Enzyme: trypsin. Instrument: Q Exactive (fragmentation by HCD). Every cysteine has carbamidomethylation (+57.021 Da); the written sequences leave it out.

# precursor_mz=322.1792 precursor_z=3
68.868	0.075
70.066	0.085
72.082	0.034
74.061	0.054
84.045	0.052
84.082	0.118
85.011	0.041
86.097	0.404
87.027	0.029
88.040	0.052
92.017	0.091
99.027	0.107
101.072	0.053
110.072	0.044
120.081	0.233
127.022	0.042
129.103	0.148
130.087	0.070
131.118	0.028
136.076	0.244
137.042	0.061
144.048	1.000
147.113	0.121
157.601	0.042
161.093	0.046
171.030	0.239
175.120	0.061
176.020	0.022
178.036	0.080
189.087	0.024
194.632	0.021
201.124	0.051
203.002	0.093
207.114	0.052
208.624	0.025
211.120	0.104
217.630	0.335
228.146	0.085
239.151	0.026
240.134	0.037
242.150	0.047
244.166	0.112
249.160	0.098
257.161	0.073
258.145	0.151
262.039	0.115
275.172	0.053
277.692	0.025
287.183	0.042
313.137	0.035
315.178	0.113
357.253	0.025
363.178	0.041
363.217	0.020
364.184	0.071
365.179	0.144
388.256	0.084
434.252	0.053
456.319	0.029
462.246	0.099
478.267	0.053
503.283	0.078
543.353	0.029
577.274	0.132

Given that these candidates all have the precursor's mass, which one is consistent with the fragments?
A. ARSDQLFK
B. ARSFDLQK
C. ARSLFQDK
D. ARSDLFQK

Candidate B: ARSFDLQK.

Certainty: 0.99
Ion assignments: y1++ 74.061 | immonium Q-NH3 84.045 | immonium K-NH3 84.082 | immonium L/I 86.097 | immonium D 88.040 | immonium Q 101.072 | immonium F 120.081 | y1-H2O 129.103 | y1-NH3 130.087 | y1 147.113 | y3++ 194.632 | b2-NH3 211.120 | b2 228.146 | y2-H2O 257.161 | y2-NH3 258.145 | y2 275.172 | a3 287.183 | b3 315.178 | y3 388.256 | a4 434.252 | b4 462.246 | y4 503.283 | b5 577.274